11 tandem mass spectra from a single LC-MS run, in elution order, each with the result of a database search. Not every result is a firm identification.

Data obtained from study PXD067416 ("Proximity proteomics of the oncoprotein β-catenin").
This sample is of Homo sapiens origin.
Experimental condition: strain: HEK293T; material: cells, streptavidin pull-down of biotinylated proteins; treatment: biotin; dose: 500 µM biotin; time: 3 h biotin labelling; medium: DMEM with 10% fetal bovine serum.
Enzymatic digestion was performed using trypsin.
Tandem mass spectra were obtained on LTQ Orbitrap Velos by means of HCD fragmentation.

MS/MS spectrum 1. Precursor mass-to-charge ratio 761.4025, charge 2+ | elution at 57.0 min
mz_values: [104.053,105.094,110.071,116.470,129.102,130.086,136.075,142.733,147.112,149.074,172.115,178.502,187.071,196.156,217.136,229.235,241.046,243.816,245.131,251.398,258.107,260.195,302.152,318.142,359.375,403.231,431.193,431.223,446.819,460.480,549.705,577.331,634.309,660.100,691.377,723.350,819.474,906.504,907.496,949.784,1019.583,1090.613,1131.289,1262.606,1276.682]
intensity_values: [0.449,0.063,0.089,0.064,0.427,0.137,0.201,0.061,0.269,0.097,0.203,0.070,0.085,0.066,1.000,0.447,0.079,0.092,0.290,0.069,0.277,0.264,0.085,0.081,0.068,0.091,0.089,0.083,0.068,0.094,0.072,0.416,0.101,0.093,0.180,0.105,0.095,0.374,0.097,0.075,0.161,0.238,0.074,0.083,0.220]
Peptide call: MLGEALSKNPGYIK picked at isotope +1
ID confidence: 90%
Matched intensity: 70%
Fragment ions: 104.053 -> immonium M; 129.102 -> y1-H2O; 130.086 -> y1-NH3; 136.075 -> immonium Y; 147.112 -> y1; 187.071 -> internal-GE; 217.136 -> a2; 245.131 -> b2; 258.107 -> internal-GEA; 260.195 -> y2; 302.152 -> b3; 318.142 -> internal-PGY; 431.193 -> b4; 431.223 -> internal-PGYI; 577.331 -> y5; 691.377 -> y6; 819.474 -> y7; 906.504 -> y8; 907.496 -> y8 isotope; 1019.583 -> y9; 1090.613 -> y10; 1276.682 -> y12

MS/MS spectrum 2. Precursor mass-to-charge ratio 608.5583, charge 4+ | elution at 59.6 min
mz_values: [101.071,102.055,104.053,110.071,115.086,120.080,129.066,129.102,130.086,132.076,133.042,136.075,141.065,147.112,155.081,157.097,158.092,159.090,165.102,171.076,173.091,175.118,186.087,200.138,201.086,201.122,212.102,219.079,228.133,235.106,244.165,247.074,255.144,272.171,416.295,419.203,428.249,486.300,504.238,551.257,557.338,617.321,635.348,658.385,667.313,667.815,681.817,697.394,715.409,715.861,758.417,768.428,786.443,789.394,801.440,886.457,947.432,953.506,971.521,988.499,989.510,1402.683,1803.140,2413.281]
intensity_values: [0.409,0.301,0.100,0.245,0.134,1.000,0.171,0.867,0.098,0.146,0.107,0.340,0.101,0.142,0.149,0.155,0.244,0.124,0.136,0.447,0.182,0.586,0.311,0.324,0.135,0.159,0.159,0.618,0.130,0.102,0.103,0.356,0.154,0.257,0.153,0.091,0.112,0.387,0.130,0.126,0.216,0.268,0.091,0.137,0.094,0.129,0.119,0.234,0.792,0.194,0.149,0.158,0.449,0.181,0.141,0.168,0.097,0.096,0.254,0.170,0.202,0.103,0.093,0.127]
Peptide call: DFRKNGN[Deamidated]GGPGPYVGQAGTATLPR
ID confidence: 45%
Next best: DFRKN[Deamidated]GNGGPGPYVGQAGTATLPR (confidence 45%)
Fragment ions, assuming the first: 101.071 -> immonium Q; 120.080 -> immonium F; 129.066 -> internal-AG; 129.102 -> internal-VG-CO; 136.075 -> immonium Y; 155.081 -> internal-GP; 157.097 -> internal-VG; 158.092 -> y1-NH3; 173.091 -> internal-TA; 175.118 -> y1; 186.087 -> internal-GQ; 212.102 -> internal-GGP; 235.106 -> a2; 255.144 -> y2-NH3; 272.171 -> y2; 419.203 -> b3; 486.300 -> y4; 551.257 -> b11^2+; 557.338 -> y5; 658.385 -> y6; 697.394 -> y7-H2O; 715.409 -> y7; 768.428 -> y8-H2O; 786.443 -> y8; 947.432 -> b9; 953.506 -> y10-H2O; 971.521 -> y10

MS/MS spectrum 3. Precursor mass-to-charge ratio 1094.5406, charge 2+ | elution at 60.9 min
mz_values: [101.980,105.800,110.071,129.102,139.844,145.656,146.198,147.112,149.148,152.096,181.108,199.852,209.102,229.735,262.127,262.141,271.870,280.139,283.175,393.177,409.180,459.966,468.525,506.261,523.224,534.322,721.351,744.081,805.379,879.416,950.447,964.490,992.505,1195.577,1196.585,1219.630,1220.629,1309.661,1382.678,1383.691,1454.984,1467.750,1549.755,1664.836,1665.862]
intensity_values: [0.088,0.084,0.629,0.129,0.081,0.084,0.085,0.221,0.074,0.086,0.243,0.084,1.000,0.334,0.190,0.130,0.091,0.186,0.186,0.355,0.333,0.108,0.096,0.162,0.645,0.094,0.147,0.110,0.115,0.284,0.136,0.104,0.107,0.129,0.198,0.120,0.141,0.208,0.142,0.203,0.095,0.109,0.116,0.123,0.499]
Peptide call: HAAENPGKYNILGTNTIMDK picked at isotope +1
ID confidence: 65%
Next best: HAAENPGKYN[Deamidated]ILGTNTIMDK (confidence 20%)
Fragment ions, assuming the first: 110.071 -> immonium H; 129.102 -> y1-H2O; 147.112 -> y1; 181.108 -> a2; 209.102 -> b2; 262.127 -> b3-H2O; 262.141 -> y2; 280.139 -> b3; 283.175 -> internal-PGK; 393.177 -> y3; 409.180 -> b4; 506.261 -> y4; 523.224 -> b5; 721.351 -> y6; 805.379 -> b8; 879.416 -> y8; 950.447 -> b9-H2O; 992.505 -> y9; 1195.577 -> b11; 1196.585 -> b11 isotope; 1219.630 -> y11; 1220.629 -> y11 isotope; 1382.678 -> y12; 1383.691 -> y12 isotope; 1664.836 -> y15; 1665.862 -> y15 isotope

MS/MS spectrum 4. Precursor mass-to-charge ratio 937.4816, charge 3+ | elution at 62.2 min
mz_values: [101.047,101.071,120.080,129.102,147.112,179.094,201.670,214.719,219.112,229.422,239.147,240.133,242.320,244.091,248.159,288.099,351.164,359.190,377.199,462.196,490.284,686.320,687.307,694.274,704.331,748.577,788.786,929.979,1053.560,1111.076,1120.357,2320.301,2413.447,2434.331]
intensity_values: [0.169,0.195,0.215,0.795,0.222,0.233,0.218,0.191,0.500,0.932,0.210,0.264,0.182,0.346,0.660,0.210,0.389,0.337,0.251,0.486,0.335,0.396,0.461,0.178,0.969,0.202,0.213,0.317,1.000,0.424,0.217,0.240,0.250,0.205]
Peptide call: FADQKNPPNQSSNERPPSLLVIETK picked at isotope +1
ID confidence: 85%
Matched intensity: 58%
Fragment ions: 101.071 -> immonium Q; 120.080 -> immonium F; 129.102 -> y1-H2O; 147.112 -> y1; 219.112 -> b2; 244.091 -> internal-DQ; 248.159 -> y2; 359.190 -> y3-H2O; 377.199 -> y3; 462.196 -> b4; 490.284 -> y4; 686.320 -> b6-H2O; 687.307 -> b6-NH3; 704.331 -> b6; 1053.560 -> y19^2+

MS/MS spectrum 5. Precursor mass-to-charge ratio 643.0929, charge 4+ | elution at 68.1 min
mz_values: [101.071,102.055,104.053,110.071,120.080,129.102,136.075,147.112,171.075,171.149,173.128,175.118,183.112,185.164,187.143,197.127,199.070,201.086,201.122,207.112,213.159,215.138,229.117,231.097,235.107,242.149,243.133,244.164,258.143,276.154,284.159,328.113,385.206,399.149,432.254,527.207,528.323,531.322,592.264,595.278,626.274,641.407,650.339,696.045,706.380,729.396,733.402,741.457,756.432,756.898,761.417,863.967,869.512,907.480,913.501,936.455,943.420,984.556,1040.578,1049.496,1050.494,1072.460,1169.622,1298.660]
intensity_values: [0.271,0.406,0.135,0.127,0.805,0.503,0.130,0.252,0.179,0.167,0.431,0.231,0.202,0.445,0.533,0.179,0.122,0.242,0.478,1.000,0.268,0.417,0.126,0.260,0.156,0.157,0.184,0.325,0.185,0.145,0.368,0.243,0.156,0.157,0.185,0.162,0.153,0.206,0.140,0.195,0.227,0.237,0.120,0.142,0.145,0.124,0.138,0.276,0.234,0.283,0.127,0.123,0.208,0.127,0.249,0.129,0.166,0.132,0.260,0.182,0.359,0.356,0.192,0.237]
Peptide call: QSEAEVVTEIQLEKDQPLVKER picked at isotope +1
ID confidence: 90%
Matched intensity: 19%
Fragment ions: 101.071 -> a1; 102.055 -> immonium E; 175.118 -> y1; 199.070 -> b2-NH3; 328.113 -> b3-NH3; 399.149 -> b4-NH3; 432.254 -> y3; 527.207 -> b5-H2O; 531.322 -> y4; 626.274 -> b6-H2O; 733.402 -> y12-NH3^2+; 741.457 -> y6; 869.512 -> y7; 913.501 -> y15^2+

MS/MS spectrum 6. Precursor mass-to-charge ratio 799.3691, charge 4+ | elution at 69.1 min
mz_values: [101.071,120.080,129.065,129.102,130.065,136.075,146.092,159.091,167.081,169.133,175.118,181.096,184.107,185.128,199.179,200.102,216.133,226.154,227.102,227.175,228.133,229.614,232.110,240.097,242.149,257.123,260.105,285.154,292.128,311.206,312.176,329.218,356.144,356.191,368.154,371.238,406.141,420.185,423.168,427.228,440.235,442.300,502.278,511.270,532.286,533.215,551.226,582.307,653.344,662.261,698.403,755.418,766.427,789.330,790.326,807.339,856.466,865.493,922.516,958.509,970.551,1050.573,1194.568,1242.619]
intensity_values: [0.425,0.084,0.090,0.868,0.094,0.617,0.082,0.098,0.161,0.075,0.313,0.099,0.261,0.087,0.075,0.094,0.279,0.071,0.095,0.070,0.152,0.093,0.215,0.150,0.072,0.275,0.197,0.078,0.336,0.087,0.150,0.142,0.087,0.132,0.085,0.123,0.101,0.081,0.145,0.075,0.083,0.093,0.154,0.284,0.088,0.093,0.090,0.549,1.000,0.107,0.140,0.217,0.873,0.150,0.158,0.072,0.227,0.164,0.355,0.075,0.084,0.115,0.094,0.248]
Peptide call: QMYQQQPEEYKDWSSGSAQGVIAAAQHR picked at isotope +1
ID confidence: 85%
Matched intensity: 62%
Fragment ions: 101.071 -> a1; 136.075 -> immonium Y; 159.091 -> immonium W; 175.118 -> y1; 185.128 -> internal-IA; 200.102 -> internal-AQ; 227.102 -> internal-PE; 232.110 -> a2; 257.123 -> internal-QQ; 260.105 -> b2; 285.154 -> internal-QGV; 292.128 -> internal-YQ; 312.176 -> y2; 356.144 -> internal-PEE; 356.191 -> internal-AQGV; 406.141 -> b3-NH3; 420.185 -> internal-YQQ; 423.168 -> b3; 440.235 -> y3; 511.270 -> y4; 533.215 -> b4-H2O; 551.226 -> b4; 582.307 -> y5; 653.344 -> y6; 662.261 -> b5-NH3; 766.427 -> y7; 789.330 -> b6-H2O; 790.326 -> b6-H2O isotope; 807.339 -> b6; 865.493 -> y8; 922.516 -> y9; 1050.573 -> y10

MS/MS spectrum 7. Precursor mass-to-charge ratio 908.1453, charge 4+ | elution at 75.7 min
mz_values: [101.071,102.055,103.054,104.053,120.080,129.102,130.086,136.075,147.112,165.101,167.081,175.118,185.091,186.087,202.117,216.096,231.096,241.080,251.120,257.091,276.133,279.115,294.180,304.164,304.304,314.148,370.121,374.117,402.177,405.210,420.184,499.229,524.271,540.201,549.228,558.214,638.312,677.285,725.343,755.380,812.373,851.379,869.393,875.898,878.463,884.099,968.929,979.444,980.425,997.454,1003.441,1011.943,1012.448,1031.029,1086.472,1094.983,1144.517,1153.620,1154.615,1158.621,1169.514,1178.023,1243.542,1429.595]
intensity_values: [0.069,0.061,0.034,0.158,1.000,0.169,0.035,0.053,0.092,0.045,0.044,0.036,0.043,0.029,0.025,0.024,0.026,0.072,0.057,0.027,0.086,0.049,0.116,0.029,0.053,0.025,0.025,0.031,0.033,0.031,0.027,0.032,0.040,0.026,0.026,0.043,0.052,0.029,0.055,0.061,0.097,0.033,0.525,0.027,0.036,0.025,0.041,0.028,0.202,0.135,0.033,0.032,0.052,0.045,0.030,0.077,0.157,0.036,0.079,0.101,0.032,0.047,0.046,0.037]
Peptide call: FGNTEQGFKFGHVDQEN[Deamidated]SPSFMFQGSSNTEFK
ID confidence: 70%
Next best: FGNTEQGFKFGHVDQ[Deamidated]ENSPSFMFQGSSNTEFK (confidence 10%)
Fragment ions, assuming the first: 101.071 -> immonium Q; 102.055 -> immonium E; 104.053 -> immonium M; 120.080 -> immonium F; 129.102 -> y1-H2O; 130.086 -> y1-NH3; 147.112 -> y1; 167.081 -> internal-SP-H2O; 185.091 -> internal-SP; 186.087 -> internal-QG; 216.096 -> internal-NT; 231.096 -> internal-TE; 251.120 -> internal-FM-CO; 276.133 -> internal-FQ; 279.115 -> internal-FM; 294.180 -> y2; 402.177 -> b4-H2O; 405.210 -> y3-H2O; 420.184 -> b4; 499.229 -> y9^2+; 524.271 -> y4; 549.228 -> b5; 638.312 -> y5; 677.285 -> b6; 725.343 -> y6; 812.373 -> y7; 851.379 -> y8-H2O; 869.393 -> y8; 968.929 -> b17^2+; 979.444 -> y9-H2O; 980.425 -> y9-NH3; 997.454 -> y9; 1003.441 -> b18-H2O^2+; 1012.448 -> b18^2+; 1144.517 -> y10; 1169.514 -> b21-NH3^2+; 1178.023 -> b21^2+; 1243.542 -> b22^2+

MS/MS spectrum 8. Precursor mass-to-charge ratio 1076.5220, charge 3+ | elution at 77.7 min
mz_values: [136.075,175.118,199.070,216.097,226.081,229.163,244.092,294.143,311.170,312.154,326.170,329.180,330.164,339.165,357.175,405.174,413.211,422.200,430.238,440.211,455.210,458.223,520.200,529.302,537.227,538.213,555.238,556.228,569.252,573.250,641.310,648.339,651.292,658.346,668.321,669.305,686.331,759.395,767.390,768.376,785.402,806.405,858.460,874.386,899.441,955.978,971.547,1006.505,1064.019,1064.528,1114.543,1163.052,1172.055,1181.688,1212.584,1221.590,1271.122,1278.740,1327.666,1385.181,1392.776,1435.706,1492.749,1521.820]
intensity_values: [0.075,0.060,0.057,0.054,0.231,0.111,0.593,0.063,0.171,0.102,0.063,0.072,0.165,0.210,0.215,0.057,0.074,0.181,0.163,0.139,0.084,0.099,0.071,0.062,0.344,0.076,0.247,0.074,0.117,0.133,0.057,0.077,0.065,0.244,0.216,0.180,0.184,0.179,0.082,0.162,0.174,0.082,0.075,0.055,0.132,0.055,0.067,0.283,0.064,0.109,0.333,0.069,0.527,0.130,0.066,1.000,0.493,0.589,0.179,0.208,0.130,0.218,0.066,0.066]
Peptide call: ENLTDLVVDTDTLGESTQPQREGAQVPTGR picked at isotope +1
ID confidence: 90%
Matched intensity: 74%
Fragment ions: 175.118 -> y1; 216.097 -> a2; 226.081 -> b2-H2O; 244.092 -> b2; 311.170 -> internal-NLT-H2O; 312.154 -> internal-LTD-H2O; 329.180 -> internal-NLT; 330.164 -> internal-LTD; 339.165 -> b3-H2O; 357.175 -> b3; 413.211 -> y4-NH3; 430.238 -> y4; 440.211 -> b4-H2O; 458.223 -> b4; 529.302 -> y5; 555.238 -> b5-H2O; 556.228 -> b5-NH3; 573.250 -> b5; 648.339 -> y12^2+; 658.346 -> a6; 668.321 -> b6-H2O; 669.305 -> b6-NH3; 686.331 -> b6; 767.390 -> b7-H2O; 768.376 -> b7-NH3; 785.402 -> b7; 806.405 -> y15^2+; 899.441 -> y17^2+; 955.978 -> y18^2+; 1006.505 -> y19^2+; 1064.019 -> y20^2+; 1064.528 -> y20^2+ isotope; 1114.543 -> y21^2+; 1163.052 -> y22-H2O^2+; 1172.055 -> y22^2+; 1212.584 -> b22-H2O^2+; 1221.590 -> b22^2+; 1271.122 -> y24^2+; 1327.666 -> y25^2+; 1385.181 -> y26^2+; 1435.706 -> y27^2+

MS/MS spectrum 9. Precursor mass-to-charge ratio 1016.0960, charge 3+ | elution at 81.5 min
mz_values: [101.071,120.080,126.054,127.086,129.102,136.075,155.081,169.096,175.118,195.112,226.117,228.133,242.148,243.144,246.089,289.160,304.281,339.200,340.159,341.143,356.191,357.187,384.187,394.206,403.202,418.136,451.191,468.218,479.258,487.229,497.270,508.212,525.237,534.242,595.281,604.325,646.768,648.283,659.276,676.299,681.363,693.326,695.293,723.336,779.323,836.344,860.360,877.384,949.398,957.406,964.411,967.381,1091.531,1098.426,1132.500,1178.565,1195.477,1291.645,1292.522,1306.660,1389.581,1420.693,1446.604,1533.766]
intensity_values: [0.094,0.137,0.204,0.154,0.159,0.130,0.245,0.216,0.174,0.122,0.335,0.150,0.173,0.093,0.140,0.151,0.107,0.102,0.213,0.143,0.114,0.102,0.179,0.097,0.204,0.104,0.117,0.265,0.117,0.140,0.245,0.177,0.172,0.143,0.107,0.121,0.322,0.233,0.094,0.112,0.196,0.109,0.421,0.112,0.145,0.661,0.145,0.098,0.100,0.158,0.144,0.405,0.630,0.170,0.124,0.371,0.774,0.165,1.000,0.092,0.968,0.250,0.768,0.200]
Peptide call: GAINMGDAFSPAPAGNQGPPPMMGMNMNNR picked at isotope +1
ID confidence: 85%
Matched intensity: 70%
Fragment ions: 101.071 -> a2; 120.080 -> immonium F; 127.086 -> internal-GP-CO; 155.081 -> internal-GP; 169.096 -> internal-PA; 175.118 -> y1; 195.112 -> internal-PP; 226.117 -> internal-PAG; 228.133 -> internal-IN; 242.148 -> b3; 246.089 -> internal-NM; 289.160 -> y2; 340.159 -> internal-PAGN; 356.191 -> b4; 394.206 -> internal-PAPAG; 403.202 -> y3; 418.136 -> internal-NMGD; 468.218 -> internal-PAGNQ; 487.229 -> b5; 525.237 -> internal-PAGNQG; 534.242 -> y4; 646.768 -> y11^2+; 648.283 -> y5; 659.276 -> b7; 695.293 -> y12^2+; 779.323 -> y6; 836.344 -> y7; 860.360 -> b9-NH3; 877.384 -> b9; 957.406 -> y18^2+; 964.411 -> b10; 967.381 -> y8; 1098.426 -> y9; 1132.500 -> b12; 1195.477 -> y10; 1292.522 -> y11; 1389.581 -> y12; 1446.604 -> y13

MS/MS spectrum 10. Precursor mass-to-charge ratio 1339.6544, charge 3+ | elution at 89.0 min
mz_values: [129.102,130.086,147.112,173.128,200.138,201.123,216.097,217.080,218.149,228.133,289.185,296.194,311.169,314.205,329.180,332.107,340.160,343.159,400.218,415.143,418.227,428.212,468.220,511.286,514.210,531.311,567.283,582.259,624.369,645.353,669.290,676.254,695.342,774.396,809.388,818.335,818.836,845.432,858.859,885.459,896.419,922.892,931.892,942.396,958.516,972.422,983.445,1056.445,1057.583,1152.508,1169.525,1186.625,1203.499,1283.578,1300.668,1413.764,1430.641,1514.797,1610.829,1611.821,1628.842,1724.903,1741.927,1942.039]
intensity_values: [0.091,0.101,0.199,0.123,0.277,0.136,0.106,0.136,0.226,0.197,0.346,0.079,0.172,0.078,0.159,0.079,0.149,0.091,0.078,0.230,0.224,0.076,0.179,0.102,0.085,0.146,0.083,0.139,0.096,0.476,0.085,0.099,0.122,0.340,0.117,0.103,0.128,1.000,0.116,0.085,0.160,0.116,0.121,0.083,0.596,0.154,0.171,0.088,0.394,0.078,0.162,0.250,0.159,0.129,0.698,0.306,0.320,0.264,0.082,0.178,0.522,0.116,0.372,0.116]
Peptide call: NLPGGQQNSSWNFSEDTVISILNTINEVIAENLEAAK picked at isotope +1
ID confidence: 85%
Matched intensity: 82%
Fragment ions: 129.102 -> y1-H2O; 130.086 -> y1-NH3; 147.112 -> y1; 200.138 -> a2; 201.123 -> y2-NH3; 216.097 -> internal-NT; 217.080 -> internal-SE; 218.149 -> y2; 228.133 -> b2; 289.185 -> y3; 296.194 -> internal-TVI-H2O; 311.169 -> internal-LNT-H2O; 314.205 -> internal-TVI; 329.180 -> internal-LNT; 332.107 -> internal-SED; 340.160 -> internal-PGGQ; 343.159 -> internal-NEV; 400.218 -> y4-H2O; 418.227 -> y4; 428.212 -> internal-IAEN; 468.220 -> internal-PGGQQ; 531.311 -> y5; 567.283 -> b6; 582.259 -> internal-PGGQQN; 645.353 -> y6; 695.342 -> b7; 774.396 -> y7; 809.388 -> b8; 845.432 -> y8; 896.419 -> b9; 958.516 -> y9; 983.445 -> b10; 1057.583 -> y10; 1152.508 -> b11-NH3; 1169.525 -> b11; 1186.625 -> y11; 1283.578 -> b12; 1300.668 -> y12; 1430.641 -> b13; 1514.797 -> y14; 1610.829 -> y15-H2O; 1611.821 -> y15-NH3; 1628.842 -> y15; 1724.903 -> y16-NH3; 1741.927 -> y16; 1942.039 -> y18

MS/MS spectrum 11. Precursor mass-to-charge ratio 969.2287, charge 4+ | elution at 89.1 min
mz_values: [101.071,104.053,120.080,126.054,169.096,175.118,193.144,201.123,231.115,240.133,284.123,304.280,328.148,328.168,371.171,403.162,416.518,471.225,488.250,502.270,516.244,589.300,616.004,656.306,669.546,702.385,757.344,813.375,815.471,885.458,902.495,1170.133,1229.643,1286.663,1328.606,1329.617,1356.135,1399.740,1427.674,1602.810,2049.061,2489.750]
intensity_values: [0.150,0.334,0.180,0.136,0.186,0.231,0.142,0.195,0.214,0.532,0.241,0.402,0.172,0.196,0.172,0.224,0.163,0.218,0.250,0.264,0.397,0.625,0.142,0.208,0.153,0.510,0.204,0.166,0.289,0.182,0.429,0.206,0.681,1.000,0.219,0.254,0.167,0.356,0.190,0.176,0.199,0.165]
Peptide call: VMGDIPMELVNEVMLTITDPAAMLGPETSLLSANAAR picked at isotope +3
ID confidence: 80%
Next best: VMGDIPMELVN[Deamidated]EVMLTITDPAAMLGPETSLLSANAAR picked at isotope +2 (confidence 10%)
Fragment ions, assuming the first: 104.053 -> immonium M; 169.096 -> internal-PA; 175.118 -> y1; 201.123 -> internal-SL; 231.115 -> b2; 240.133 -> internal-PAA; 284.123 -> internal-DPA; 328.148 -> internal-PET; 371.171 -> internal-PAAM; 403.162 -> b4; 471.225 -> internal-IPME; 488.250 -> a5; 502.270 -> y5; 516.244 -> b5; 589.300 -> y6; 702.385 -> y7; 815.471 -> y8; 885.458 -> y18^2+; 902.495 -> y9; 1229.643 -> y12; 1286.663 -> y13; 1328.606 -> b12; 1329.617 -> b12 isotope; 1399.740 -> y14; 1427.674 -> b13